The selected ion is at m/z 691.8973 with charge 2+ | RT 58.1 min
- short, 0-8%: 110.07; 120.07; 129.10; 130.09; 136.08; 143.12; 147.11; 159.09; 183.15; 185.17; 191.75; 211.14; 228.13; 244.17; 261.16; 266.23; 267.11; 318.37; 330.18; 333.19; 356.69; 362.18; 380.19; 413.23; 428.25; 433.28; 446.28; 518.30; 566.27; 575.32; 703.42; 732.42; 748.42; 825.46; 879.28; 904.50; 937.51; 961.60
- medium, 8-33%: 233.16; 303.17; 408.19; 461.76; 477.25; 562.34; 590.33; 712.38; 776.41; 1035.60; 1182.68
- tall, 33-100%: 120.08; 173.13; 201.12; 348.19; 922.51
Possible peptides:
* SLFLPLHELWK [99%]
Modified residues: none
Molecular formula: C69H103N15O15
Calculated mass: 1381.7758 Da
Explained intensity: 89%
From protein: Ribonuclease P protein subunit p29 (POP4, O95707)
Residues: 97-107
Measured neutral mass: 1381.780 Da
Order not fixed by the main ion series: S1-L2
Fragment matches: 147.11 (y1) | 333.19 (y2) | 446.28 (y3) | 575.32 (y4) | 712.38 (y5) | 356.69 (y5^2+) | 825.46 (y6) | 413.23 (y6^2+) | 922.51 (y7) | 461.76 (y7^2+) | 1035.60 (y8) | 518.30 (y8^2+) | 1182.68 (y9) | 201.12 (b2) | 348.19 (b3) | 937.51 (b8) | 129.10 (y1-H2O) | 130.09 (y1-NH3) | 904.50 (y7-H2O) | 330.18 (b3-H2O) | 173.13 (a2) | 183.15 (internal LP-CO) | 211.14 (internal LP) | 233.16 (internal LF-CO) | 261.16 (internal LF) | 267.11 (internal HE) | 362.18 (internal LHE-H2O) | 380.19 (internal LHE) | 477.25 (internal PLHE) | 566.27 (internal HELW) | 590.33 (internal PLHEL) | 776.41 (internal PLHELW) | 110.07 (immonium H) | 120.08 (immonium F) | 159.09 (immonium W)

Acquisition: This one is from Homo sapiens. Frag. method: HCD.